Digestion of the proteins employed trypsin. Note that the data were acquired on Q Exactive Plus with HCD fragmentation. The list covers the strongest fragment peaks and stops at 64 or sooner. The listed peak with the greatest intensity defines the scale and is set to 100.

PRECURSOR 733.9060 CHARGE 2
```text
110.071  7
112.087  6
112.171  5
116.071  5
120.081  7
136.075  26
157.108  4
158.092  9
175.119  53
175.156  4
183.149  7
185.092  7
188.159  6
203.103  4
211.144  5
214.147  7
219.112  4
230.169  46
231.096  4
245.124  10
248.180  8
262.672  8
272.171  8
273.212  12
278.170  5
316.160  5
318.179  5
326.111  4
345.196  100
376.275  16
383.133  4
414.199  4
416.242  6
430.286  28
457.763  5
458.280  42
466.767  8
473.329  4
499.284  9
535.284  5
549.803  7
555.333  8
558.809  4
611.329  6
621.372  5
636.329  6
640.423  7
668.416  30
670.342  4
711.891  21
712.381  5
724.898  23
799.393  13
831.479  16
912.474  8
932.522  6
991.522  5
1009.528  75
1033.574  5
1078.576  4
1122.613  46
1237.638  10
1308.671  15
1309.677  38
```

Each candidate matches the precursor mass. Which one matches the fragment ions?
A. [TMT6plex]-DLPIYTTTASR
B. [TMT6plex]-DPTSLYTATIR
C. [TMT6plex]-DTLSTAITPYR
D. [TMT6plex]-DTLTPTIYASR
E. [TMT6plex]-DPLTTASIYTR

Choice A ([TMT6plex]-DLPIYTTTASR). Matching b and y ions: 14 for A, 4 for B, 3 for C, 3 for D and 5 for E.

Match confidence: very strong
Peak assignments:
  112.09 imm R-NH3
  136.08 imm Y
  157.11 y(1)-H2O
  158.09 y(1)-NH3
  175.12 y(1)
  183.15 internal LP-CO
  185.09 internal TT-H2O
  203.10 internal TT
  211.14 internal LP
  230.17 tag ion
  245.12 y(2)-NH3
  316.16 y(3)-NH3
  345.20 b(1)
  430.29 a(2)
  458.28 b(2)
  535.28 y(5)
  555.33 b(3)
  636.33 y(6)
  640.42 a(4)
  668.42 b(4)
  724.90 precursor-H2O++
  799.39 y(7)
  831.48 b(5)
  912.47 y(8)
  932.52 b(6)
  991.52 y(9)-H2O
  1009.53 y(9)
  1033.57 b(7)
  1122.61 y(10)